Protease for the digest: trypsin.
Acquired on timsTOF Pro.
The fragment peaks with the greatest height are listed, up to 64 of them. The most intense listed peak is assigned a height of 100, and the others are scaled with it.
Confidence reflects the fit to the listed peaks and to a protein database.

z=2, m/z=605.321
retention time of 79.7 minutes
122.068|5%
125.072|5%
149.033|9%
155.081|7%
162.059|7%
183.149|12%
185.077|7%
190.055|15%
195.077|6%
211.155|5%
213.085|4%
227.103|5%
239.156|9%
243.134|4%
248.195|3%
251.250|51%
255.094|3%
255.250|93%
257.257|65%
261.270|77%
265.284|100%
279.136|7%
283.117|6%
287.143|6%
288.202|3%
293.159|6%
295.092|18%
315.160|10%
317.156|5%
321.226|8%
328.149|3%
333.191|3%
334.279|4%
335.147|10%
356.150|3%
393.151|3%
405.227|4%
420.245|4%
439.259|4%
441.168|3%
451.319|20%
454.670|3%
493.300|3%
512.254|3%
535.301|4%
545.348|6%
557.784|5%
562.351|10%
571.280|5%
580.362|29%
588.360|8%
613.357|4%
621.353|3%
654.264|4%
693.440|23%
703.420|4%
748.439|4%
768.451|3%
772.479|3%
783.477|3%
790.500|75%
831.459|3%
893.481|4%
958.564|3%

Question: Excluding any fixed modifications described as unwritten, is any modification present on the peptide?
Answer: Yes, acetylation on the N-terminus, oxidation on M1 and a TMTpro tag on K7.

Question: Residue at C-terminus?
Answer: Lysine [K].

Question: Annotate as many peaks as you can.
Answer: y1 = 451.319, y2 = 580.362, y3 = 693.440, y4 = 790.500, b1 = 190.055, y2-H2O = 562.351, y4-H2O = 772.479, a1 = 162.059, int ETP = 328.149

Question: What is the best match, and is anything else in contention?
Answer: (+42.01)-M(+15.99)ETPLEK(+304.21)
Match confidence: 99%
Other possibilities: none found

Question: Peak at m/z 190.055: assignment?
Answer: For m/z 190.055, the assignment is b1: the first residue (M), charge 1+.

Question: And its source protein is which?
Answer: Protein S100-A4 (H671_1g1493, A0A061IQJ9), residues 106 to 112; the same sequence is also encoded elsewhere (other genes: 1).

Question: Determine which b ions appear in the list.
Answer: b1.

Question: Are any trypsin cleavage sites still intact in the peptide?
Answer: None were missed.